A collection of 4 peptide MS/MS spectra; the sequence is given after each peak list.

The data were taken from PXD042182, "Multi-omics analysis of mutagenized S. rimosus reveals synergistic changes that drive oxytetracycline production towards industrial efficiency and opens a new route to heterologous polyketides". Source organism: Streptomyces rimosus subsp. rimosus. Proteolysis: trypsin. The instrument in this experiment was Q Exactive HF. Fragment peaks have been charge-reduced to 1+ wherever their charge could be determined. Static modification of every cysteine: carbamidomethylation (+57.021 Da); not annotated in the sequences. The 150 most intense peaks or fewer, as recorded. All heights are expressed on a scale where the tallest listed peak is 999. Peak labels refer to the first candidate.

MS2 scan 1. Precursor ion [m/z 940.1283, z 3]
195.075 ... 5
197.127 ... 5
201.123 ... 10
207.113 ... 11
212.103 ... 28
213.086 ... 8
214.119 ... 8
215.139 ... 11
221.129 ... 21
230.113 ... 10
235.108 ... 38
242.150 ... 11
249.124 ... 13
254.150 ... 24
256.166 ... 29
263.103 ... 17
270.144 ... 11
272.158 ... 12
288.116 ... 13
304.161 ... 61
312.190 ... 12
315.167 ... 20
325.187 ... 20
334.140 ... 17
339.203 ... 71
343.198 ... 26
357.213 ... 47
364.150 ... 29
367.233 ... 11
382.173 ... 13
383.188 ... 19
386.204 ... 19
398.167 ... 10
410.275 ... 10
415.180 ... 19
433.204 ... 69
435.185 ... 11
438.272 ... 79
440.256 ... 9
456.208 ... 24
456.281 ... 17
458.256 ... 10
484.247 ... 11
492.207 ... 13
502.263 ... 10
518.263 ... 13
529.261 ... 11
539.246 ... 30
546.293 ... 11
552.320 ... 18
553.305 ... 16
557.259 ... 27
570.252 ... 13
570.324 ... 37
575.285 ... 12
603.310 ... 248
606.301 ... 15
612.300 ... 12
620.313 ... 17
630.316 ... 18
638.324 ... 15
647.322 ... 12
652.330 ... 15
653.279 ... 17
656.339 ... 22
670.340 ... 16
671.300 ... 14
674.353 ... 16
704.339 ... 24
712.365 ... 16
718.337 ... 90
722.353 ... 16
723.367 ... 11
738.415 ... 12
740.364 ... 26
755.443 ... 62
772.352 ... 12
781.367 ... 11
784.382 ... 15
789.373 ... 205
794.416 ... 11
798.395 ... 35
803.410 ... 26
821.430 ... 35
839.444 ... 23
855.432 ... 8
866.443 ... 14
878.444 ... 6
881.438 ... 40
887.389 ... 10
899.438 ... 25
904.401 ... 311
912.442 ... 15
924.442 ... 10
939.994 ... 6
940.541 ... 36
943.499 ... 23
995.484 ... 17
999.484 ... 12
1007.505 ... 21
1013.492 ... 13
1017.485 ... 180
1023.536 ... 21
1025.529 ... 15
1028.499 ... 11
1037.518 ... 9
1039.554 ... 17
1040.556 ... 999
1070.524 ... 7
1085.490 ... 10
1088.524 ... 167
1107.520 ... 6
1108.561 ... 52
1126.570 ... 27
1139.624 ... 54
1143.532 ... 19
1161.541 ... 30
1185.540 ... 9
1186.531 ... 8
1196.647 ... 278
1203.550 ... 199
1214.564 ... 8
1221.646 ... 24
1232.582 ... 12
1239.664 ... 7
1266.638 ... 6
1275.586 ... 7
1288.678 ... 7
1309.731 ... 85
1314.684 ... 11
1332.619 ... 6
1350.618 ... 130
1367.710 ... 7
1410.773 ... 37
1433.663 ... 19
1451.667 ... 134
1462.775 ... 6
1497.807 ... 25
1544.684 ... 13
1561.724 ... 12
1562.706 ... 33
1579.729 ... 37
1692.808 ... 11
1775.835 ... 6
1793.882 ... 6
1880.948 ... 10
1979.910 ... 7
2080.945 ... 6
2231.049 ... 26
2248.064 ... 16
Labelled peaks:
197.127,int(TL-H2O)
201.123,int(TV)
212.103,int(NP)
214.119,int(VN)
215.139,int(TL)
221.129,int(TF-CO)
230.113,int(QT)
235.108,int(FD-CO)
242.150,int(LQ)
249.124,int(TF)
254.150,int(ATV-H2O)
256.166,b(3)+
263.103,int(FD)
270.144,int(PAT)
272.158,int(ATV)
304.161,y(2)+
315.167,int(TVN)
325.187,int(TLQ-H2O)
334.140,int(FDA)
339.203,b(4)-H2O+
343.198,int(TLQ)
357.213,b(4)+
364.150,int(TFD)
386.204,int(ATVN)
415.180,int(DALD)
433.204,y(3)+
435.185,int(TFDA)
438.272,b(5)-H2O+
456.208,int(PATGE)
456.281,b(5)+
492.207,int(QTFD)
529.261,y(4)-NH3+
546.293,y(4)+
552.320,b(6)-H2O+
557.259,int(PATGET)
570.324,b(6)+
603.310,y(5)+
718.337,y(6)+
738.415,b(8)+
772.352,y(7)-NH3+
781.367,y(14)-H2O++
789.373,y(7)+
904.401,y(8)+
999.484,y(9)-H2O+
1017.485,y(9)+
1025.529,b(11)+
1088.524,y(10)+
1108.561,b(12)-H2O+
1126.570,b(12)+
1185.540,y(11)-H2O+
1203.550,y(11)+
1221.646,b(13)-H2O+
1239.664,b(13)+
1332.619,y(12)-H2O+
1350.618,y(12)+
1367.710,b(14)+
1433.663,y(13)-H2O+
1451.667,y(13)+
1561.724,y(14)-H2O+
1562.706,y(14)-NH3+
1579.729,y(14)+
1692.808,y(15)+
1775.835,y(16)-H2O+
1979.910,y(18)+
2231.049,y(21)-H2O+
Proposed peptide: AIATVNPATGETLQTFDALDADGIEER
ID confidence: very high, 99%
Backbone bonds with an ion: 21 of 26
Precursor neutral mass: 2817.363 Da
Order not fixed by the main ion series: A1-A3, P7-A8, G10-E11, E26-R27

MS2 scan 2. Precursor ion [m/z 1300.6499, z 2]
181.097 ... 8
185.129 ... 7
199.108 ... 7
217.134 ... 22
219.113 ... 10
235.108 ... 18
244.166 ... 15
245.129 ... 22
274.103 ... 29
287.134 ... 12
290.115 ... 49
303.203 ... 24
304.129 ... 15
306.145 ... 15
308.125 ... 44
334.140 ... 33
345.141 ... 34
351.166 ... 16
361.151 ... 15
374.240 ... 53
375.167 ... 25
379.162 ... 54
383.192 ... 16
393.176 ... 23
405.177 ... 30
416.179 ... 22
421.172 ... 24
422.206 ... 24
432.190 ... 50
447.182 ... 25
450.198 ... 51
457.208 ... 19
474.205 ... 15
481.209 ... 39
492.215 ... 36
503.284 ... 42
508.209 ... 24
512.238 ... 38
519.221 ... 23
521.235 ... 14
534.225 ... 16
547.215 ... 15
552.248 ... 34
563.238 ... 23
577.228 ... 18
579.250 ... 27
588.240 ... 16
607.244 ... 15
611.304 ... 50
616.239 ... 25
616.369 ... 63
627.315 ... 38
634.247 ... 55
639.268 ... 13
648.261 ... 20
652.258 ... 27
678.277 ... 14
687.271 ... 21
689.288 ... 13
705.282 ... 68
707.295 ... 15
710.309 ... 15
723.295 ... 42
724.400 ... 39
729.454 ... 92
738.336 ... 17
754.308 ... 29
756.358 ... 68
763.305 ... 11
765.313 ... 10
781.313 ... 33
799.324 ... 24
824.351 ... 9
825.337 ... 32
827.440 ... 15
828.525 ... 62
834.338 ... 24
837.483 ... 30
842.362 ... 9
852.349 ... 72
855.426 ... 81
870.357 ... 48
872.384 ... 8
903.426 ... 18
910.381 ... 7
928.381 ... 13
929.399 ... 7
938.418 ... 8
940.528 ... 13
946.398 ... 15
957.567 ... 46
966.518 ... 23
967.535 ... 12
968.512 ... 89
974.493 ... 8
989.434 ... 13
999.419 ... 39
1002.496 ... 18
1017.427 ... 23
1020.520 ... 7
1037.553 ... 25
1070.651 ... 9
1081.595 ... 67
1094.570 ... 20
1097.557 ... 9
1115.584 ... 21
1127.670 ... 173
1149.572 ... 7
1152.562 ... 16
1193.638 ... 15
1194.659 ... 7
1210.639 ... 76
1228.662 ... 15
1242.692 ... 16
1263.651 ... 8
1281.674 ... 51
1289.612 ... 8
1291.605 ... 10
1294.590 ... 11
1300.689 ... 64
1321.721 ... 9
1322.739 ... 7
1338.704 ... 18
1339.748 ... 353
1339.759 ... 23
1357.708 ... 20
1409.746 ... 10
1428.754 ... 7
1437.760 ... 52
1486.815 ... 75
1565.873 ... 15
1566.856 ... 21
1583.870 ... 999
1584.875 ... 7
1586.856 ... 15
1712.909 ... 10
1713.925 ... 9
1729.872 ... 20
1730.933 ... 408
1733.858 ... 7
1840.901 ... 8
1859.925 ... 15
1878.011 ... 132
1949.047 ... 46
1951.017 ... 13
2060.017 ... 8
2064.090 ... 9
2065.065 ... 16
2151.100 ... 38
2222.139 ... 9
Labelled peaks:
217.134,int(FP-CO)
219.113,int(AF)
235.108,int(YA)
245.129,int(FP)
274.103,int(ASD)
290.115,b(3)-H2O+
303.203,y(3)+
306.145,int(YAA)
308.125,b(3)+
334.140,int(DAF)
345.141,int(AASD)
351.166,a(4)+
361.151,b(4)-H2O+
374.240,y(4)+
379.162,b(4)+
383.192,int(PDGL)
393.176,int(SYAA)
421.172,int(SDAF)
422.206,a(5)+
432.190,b(5)-H2O+
450.198,b(5)+
457.208,int(PFPD)
481.209,int(DAFF)
503.284,y(5)+
512.238,int(PDGLE)
519.221,b(6)-H2O+
611.304,int(PDGLEV)
616.369,y(6)+
627.315,int(PFPDGL)
634.247,b(7)-H2O+
652.258,b(7)+
705.282,b(8)-H2O+
723.295,b(8)+
729.454,y(7)+
828.525,y(8)+
852.349,b(9)-H2O+
870.357,b(9)+
940.528,y(9)-NH3+
957.567,y(9)+
966.518,y(18)-NH3++
989.434,a(10)+
999.419,b(10)-H2O+
1017.427,b(10)+
1070.651,y(10)+
1127.670,y(11)+
1242.692,y(12)+
1339.748,y(13)+
1486.815,y(14)+
1565.873,y(15)-H2O+
1566.856,y(15)-NH3+
1583.870,y(15)+
1584.875,y(15)+ M+1
1730.933,y(16)+
1878.011,y(17)+
1949.047,y(18)+
2064.090,y(19)+
2151.100,y(20)+
2222.139,y(21)+
Proposed peptide: GSYAASDAFFPFPDGLEVLLEAGVK
ID confidence: very high, 99%
Backbone bonds with an ion: 20 of 24
Precursor neutral mass: 2599.285 Da
Order not fixed by the main ion series: G1-Y3, G23-K25

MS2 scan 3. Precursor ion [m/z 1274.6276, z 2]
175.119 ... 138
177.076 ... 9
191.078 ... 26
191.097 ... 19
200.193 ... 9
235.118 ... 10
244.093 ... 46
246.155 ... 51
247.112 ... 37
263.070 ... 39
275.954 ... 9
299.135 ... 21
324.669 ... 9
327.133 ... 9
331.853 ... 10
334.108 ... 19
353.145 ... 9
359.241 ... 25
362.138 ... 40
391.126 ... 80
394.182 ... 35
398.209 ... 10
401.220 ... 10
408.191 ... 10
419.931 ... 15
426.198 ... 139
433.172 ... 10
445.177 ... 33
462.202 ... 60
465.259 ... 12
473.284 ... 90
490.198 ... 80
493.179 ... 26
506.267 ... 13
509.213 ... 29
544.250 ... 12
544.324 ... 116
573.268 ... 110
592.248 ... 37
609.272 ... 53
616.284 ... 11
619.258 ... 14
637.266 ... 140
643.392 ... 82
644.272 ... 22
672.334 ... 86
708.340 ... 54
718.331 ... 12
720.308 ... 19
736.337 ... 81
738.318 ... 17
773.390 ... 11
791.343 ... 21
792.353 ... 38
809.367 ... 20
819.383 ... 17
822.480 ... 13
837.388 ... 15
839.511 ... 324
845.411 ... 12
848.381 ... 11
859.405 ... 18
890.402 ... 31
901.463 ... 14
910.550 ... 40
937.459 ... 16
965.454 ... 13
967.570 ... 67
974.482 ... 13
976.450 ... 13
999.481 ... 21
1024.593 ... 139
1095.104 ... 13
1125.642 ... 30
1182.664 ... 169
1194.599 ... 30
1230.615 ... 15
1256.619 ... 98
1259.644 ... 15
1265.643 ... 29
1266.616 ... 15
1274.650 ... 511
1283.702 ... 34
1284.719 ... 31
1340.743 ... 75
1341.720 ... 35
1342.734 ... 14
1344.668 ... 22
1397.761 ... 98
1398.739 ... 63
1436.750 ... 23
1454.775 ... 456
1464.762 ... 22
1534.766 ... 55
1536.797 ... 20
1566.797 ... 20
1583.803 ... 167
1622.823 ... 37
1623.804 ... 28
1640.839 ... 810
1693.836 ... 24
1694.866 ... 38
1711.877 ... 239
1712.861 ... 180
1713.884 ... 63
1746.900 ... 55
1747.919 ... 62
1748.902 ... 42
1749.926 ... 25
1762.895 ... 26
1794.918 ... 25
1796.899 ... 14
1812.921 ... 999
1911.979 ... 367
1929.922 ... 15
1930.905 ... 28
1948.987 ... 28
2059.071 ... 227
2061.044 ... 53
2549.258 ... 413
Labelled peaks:
175.119,y(1)+
244.093,b(3)+
246.155,y(2)+
247.112,int(M[Oxidation]V)
263.070,int(DM[Oxidation])
327.133,b(4)-CH4SO+
334.108,int(ADM[Oxidation])
359.241,y(3)+
362.138,int(DM[Oxidation]V)
391.126,b(4)+
394.182,int(M[Oxidation]VF)
426.198,b(5)-CH4SO+
462.202,a(5)+
473.284,y(4)+
490.198,b(5)+
544.324,y(5)+
573.268,b(6)-CH4SO+
609.272,a(6)+
619.258,b(6)-H2O+
637.266,b(6)+
643.392,y(6)+
672.334,b(7)-CH4SO+
708.340,a(7)+
718.331,b(7)-H2O+
736.337,b(7)+
773.390,b(8)-CH4SO+
819.383,b(8)-H2O+
822.480,y(8)-NH3+
837.388,b(8)+
839.511,y(8)+
890.402,b(9)-H2O+
910.550,y(9)+
965.454,b(10)+
967.570,y(10)+
1024.593,y(11)+
1125.642,y(12)+
1182.664,y(13)+
1283.702,y(14)+
1340.743,y(15)+
1397.761,y(16)+
1436.750,y(17)-H2O+
1454.775,y(17)+
1566.797,y(18)-NH3+
1583.803,y(18)+
1622.823,y(19)-H2O+
1623.804,y(19)-NH3+
1640.839,y(19)+
1694.866,y(20)-NH3+
1711.877,y(20)+
1794.918,y(21)-H2O+
1812.921,y(21)+
1911.979,y(22)+
2059.071,y(23)+
Proposed peptide: GADM[Oxidation]VFVTAGEGGGTGTGGAPVVANIAR
ID confidence: very high, 99%
Backbone bonds with an ion: 24 of 27
Precursor neutral mass: 2547.241 Da
Order not fixed by the main ion series: G1-D3, P21-V22

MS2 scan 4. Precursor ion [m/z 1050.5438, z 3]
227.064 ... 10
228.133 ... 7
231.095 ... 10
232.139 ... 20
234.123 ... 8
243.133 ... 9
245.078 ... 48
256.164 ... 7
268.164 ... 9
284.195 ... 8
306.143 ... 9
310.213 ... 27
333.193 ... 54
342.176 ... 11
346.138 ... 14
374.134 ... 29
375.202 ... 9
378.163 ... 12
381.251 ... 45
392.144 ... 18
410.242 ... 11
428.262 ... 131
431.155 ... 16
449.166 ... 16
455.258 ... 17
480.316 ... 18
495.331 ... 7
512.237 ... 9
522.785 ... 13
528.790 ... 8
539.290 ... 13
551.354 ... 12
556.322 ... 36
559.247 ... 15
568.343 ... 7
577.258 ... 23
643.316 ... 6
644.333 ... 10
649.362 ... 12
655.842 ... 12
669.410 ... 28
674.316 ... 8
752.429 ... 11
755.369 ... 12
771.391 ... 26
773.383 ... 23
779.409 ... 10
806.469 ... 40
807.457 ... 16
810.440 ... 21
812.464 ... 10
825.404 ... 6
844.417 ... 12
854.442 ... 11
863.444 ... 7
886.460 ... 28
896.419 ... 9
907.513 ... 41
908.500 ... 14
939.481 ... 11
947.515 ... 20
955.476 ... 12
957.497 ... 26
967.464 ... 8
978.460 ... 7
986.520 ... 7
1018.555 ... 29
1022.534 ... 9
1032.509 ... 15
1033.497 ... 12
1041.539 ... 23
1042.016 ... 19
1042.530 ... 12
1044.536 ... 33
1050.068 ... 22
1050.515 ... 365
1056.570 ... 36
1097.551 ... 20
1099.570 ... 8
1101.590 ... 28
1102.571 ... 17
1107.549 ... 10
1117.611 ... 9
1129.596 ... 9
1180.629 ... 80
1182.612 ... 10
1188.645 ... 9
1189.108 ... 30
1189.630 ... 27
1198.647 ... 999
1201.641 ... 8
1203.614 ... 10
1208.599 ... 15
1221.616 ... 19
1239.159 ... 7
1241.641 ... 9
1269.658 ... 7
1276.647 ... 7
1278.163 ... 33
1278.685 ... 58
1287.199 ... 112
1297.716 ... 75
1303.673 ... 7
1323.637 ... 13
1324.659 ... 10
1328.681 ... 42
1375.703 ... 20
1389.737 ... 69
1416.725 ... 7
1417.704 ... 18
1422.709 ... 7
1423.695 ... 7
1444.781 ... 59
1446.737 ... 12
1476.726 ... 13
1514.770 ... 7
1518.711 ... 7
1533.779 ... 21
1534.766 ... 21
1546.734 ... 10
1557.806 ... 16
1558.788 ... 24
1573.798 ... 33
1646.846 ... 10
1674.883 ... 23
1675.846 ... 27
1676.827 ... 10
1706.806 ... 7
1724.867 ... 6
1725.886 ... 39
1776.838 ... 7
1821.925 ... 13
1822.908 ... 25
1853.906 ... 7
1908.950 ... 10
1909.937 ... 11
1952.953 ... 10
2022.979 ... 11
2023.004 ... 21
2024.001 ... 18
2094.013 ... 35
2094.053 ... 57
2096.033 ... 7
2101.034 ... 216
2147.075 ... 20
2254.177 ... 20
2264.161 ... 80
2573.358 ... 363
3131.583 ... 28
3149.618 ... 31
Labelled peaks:
227.064,b(2)-H2O+
231.095,int(TE)
232.139,y(2)+
245.078,b(2)+
284.195,int(VIA)
310.213,int(PVI)
333.193,int(FGK)
374.134,b(3)-H2O+
378.163,int(FTE)
381.251,int(PVIA)
392.144,b(3)+
428.262,y(4)+
431.155,b(4)-H2O+
449.166,b(4)+
480.316,int(PVIAV)
522.785,y(9)++
528.790,b(10)++
539.290,y(5)-NH3+
551.354,int(PVIAVA)
556.322,y(5)+
559.247,b(5)-H2O+
577.258,b(5)+
649.362,y(12)++
655.842,b(13)-H2O++
669.410,y(6)+
674.316,b(6)+
755.369,b(7)-H2O+
773.383,b(7)+
806.469,y(7)+
844.417,b(16)-H2O++
886.460,b(8)+
907.513,y(8)+
939.481,b(9)-H2O+
957.497,b(9)+
1044.536,parent-H2O+++
1056.570,b(10)+
1101.590,y(10)+
1180.629,y(11)-H2O+
1189.108,y(22)++
1198.647,y(11)+
1241.641,b(12)+
1278.163,y(24)-H2O++
1278.685,y(24)-NH3++
1287.199,y(24)++
1297.716,y(12)+
1328.681,b(13)+
1444.781,y(13)+
1558.788,b(15)-H2O+
1573.798,y(14)+
1674.883,y(15)+
1821.925,y(16)+
1908.950,y(17)+
2023.004,y(18)+
2024.001,y(18)+ M+1
2094.053,y(19)+
2264.161,y(21)+
2573.358,y(24)+
3149.618,parent+
Proposed peptide: EDFGKPVIAVANSFTEFVPGHTHLQPVGR
ID confidence: very high, 99%
Backbone bonds with an ion: 25 of 28
Precursor neutral mass: 3148.610 Da
Order not fixed by the main ion series: E1-D2, P26-V27, G28-R29